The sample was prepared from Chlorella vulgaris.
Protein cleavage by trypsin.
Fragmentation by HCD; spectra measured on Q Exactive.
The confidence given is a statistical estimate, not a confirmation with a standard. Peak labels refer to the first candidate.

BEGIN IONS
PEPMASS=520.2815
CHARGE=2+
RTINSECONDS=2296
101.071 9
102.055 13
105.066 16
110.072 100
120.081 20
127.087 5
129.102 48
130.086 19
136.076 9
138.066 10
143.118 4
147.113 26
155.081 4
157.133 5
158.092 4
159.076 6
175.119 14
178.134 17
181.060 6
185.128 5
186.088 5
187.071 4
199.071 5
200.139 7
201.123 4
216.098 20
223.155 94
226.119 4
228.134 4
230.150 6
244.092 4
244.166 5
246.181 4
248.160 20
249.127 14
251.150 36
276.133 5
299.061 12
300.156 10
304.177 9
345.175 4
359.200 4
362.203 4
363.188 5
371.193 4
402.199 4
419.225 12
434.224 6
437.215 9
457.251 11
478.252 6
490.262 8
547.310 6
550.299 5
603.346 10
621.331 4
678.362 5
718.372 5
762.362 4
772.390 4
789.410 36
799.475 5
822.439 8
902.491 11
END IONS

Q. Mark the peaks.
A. 147.113 -> y1; 248.160 -> y2; 362.203 -> y3; 419.225 -> y4; 490.262 -> y5; 603.346 -> y6; 718.372 -> y7; 789.410 -> y8; 902.491 -> y9; 251.150 -> b2; 437.215 -> b4; 550.299 -> b5; 621.331 -> b6; 678.362 -> b7; 129.102 -> y1-H2O; 130.086 -> y1-NH3; 230.150 -> y2-H2O; 345.175 -> y3-NH3; 402.199 -> y4-NH3; 772.390 -> y8-NH3; 304.177 -> b3-H2O; 223.155 -> a2; 157.133 -> internal IA-CO; 159.076 -> internal AD-CO; 185.128 -> internal IA; 187.071 -> internal AD; 216.098 -> internal NT; 300.156 -> internal IAD; 371.193 -> internal ADLA; 110.072 -> imm(H)

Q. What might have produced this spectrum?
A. HIADLAGNTK
Probability correct: 0.99

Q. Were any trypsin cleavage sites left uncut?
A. Missed cleavages: none.

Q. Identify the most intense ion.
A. For m/z 110.072, the assignment is imm(H): the immonium ion of histidine.

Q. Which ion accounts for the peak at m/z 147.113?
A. m/z 147.113 is y1: the last residue (K), charge 1+.